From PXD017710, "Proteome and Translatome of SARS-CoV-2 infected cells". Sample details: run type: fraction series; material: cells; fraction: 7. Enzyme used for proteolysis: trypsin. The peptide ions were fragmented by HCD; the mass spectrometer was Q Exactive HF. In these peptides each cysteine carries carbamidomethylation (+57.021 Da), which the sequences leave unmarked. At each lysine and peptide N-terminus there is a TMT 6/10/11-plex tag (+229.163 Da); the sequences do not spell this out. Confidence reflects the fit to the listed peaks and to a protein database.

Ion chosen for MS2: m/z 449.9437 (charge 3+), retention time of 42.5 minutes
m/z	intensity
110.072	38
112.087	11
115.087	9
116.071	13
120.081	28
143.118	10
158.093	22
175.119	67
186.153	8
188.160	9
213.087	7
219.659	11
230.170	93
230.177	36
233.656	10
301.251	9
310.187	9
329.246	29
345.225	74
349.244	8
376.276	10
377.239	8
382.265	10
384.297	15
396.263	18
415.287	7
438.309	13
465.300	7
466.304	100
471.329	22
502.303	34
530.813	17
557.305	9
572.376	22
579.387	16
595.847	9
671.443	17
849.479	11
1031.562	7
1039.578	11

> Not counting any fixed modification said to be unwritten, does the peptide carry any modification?
None to report.

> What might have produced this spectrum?
FGKPDGLR
Confidence: near certain

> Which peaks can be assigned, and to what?
112.087 is Imm-R-NH3 | 120.081 is Imm-F | 158.093 is y_1-NH3 | 175.119 is y_1 | 230.170 is tag ion | 345.225 is y_3 | 349.244 is a_1 | 377.239 is b_1 | 396.263 is b_3 2+ | 502.303 is b_5 2+ | 530.813 is b_6 2+ | 557.305 is y_5

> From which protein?
Palmitoyltransferase ZDHHC5 (ZDHHC5, Q9C0B5), residues 608 to 615.

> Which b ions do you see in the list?
b1, b3, b5 and b6.